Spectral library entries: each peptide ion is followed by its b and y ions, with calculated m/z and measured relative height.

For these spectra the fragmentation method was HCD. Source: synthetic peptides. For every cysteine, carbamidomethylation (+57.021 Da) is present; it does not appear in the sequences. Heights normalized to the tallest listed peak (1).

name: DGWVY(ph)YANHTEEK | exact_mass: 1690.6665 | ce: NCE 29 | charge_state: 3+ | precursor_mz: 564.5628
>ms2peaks
  147.113 ... 0.150 = y1
  173.056 ... 0.110 = b2
  276.155 ... 0.140 = y2
  322.156 ... 0.030 = y5++
  359.135 ... 0.200 = b3
  414.696 ... 0.040 = y7++
  458.203 ... 0.030 = b4
  496.228 ... 0.110 = y8++
  506.246 ... 0.140 = y4
  617.742 ... 0.810 = y9++
  643.305 ... 0.090 = y5
  667.277 ... 1.000 = y10++
  757.348 ... 0.140 = y6
  760.316 ... 0.100 = y11++
  828.385 ... 0.160 = y7
  991.448 ... 0.190 = y8
  1234.478 ... 0.080 = y9

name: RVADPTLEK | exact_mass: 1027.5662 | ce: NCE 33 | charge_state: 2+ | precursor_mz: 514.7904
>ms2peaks
  147.113 ... 0.230 = y1
  276.155 ... 0.150 = y2
  320.674 ... 0.020 = b6++
  327.214 ... 0.020 = b3
  389.239 ... 0.080 = y3
  442.241 ... 1.000 = b4
  490.287 ... 0.020 = y4
  539.294 ... 0.030 = b5
  587.340 ... 0.350 = y5
  640.341 ... 0.280 = b6
  753.425 ... 0.200 = b7
  882.468 ... 0.170 = b8

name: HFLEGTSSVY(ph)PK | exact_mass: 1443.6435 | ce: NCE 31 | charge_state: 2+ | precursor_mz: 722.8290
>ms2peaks
  147.113 ... 0.170 = y1
  244.166 ... 0.470 = y2
  285.135 ... 1.000 = b2
  398.219 ... 0.130 = b3
  487.195 ... 0.350 = y3
  527.261 ... 0.130 = b4
  584.283 ... 0.030 = b5
  586.264 ... 0.030 = y4
  673.296 ... 0.050 = y5
  760.328 ... 0.100 = y6
  772.362 ... 0.080 = b7
  859.394 ... 0.040 = b8
  861.375 ... 0.050 = y7
  918.397 ... 0.360 = y8
  958.463 ... 0.110 = b9
  1047.439 ... 0.190 = y9
  1160.523 ... 0.680 = y10
  1201.493 ... 0.230 = b10
  1307.592 ... 0.240 = y11

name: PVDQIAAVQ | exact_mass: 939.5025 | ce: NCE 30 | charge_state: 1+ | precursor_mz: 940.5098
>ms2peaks
  197.128 ... 0.130 = b2
  246.145 ... 0.060 = y2
  312.155 ... 0.380 = b3
  440.214 ... 1.000 = b4
  553.298 ... 0.540 = b5
  624.335 ... 0.450 = b6
  695.372 ... 0.500 = b7
  794.441 ... 0.130 = b8

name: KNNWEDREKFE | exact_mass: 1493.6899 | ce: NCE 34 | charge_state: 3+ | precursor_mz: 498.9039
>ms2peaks
  148.060 ... 1.000 = y1
  243.145 ... 0.014 = b2
  272.137 ... 0.014 = b4++
  295.129 ... 0.219 = y2
  354.687 ... 0.068 = y5++
  357.188 ... 0.014 = b3
  412.201 ... 0.164 = y6++
  423.224 ... 0.041 = y3
  472.223 ... 0.027 = b7++
  476.722 ... 0.027 = y7++
  536.744 ... 0.068 = b8++
  543.267 ... 0.068 = b4
  569.762 ... 0.096 = y8++
  600.791 ... 0.137 = b9++
  626.783 ... 0.096 = y9++
  674.326 ... 0.041 = b10++
  683.805 ... 0.219 = y10++
  708.367 ... 0.027 = y5
  787.337 ... 0.027 = b6
  823.394 ... 0.068 = y6
  952.437 ... 0.096 = y7
  1072.481 ... 0.055 = b8
  1138.516 ... 0.041 = y8

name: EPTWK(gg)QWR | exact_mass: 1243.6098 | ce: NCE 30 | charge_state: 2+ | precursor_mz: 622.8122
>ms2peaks
  175.119 ... 0.370 = y1
  227.103 ... 0.030 = b2
  328.150 ... 0.020 = b3
  361.198 ... 0.520 = y2
  366.201 ... 0.020 = y4++
  459.241 ... 0.350 = y5++
  489.257 ... 0.890 = y3
  509.764 ... 0.180 = y6++
  558.291 ... 0.260 = y7++
  731.395 ... 1.000 = y4
  917.474 ... 0.330 = y5
  1018.522 ... 0.350 = y6

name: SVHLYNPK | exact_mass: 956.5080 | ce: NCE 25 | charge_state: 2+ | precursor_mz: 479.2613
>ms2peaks
  187.108 ... 0.040 = b2
  244.166 ... 0.080 = y2
  324.167 ... 0.140 = b3
  358.208 ... 0.030 = y3
  386.211 ... 1.000 = y6++
  435.745 ... 0.040 = y7++
  437.251 ... 0.060 = b4
  521.272 ... 0.110 = y4
  600.314 ... 0.020 = b5
  634.356 ... 0.200 = y5
  714.357 ... 0.040 = b6
  771.415 ... 0.160 = y6

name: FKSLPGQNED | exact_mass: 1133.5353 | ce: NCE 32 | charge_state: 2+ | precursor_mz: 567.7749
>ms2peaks
  134.045 ... 0.150 = y1
  276.171 ... 0.310 = b2
  363.203 ... 0.130 = b3
  377.130 ... 0.140 = y3
  476.287 ... 0.250 = b4
  659.263 ... 1.000 = y6
  758.420 ... 0.170 = b7
  872.462 ... 0.090 = b8
  987.474 ... 0.070 = y9

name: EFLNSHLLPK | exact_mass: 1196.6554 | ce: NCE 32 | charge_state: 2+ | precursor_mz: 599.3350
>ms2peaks
  147.113 ... 0.150 = y1
  244.166 ... 1.000 = y2
  277.118 ... 0.300 = b2
  347.716 ... 0.010 = y6++
  357.250 ... 0.160 = y3
  390.202 ... 0.030 = b3
  404.737 ... 0.060 = y7++
  461.279 ... 0.120 = y8++
  470.334 ... 0.070 = y4
  534.814 ... 0.060 = y9++
  607.393 ... 0.080 = y5
  694.425 ... 0.150 = y6
  728.336 ... 0.080 = b6
  808.468 ... 0.300 = y7
  841.420 ... 0.150 = b7
  921.552 ... 0.220 = y8
  954.504 ... 0.120 = b8
  1051.557 ... 0.020 = b9
  1068.620 ... 0.020 = y9

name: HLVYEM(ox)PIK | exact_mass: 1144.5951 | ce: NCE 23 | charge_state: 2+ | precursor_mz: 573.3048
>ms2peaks
  251.150 ... 1.000 = b2
  350.219 ... 0.143 = b3
  796.391 ... 0.286 = y6
  895.459 ... 1.000 = y7
  1008.543 ... 0.286 = y8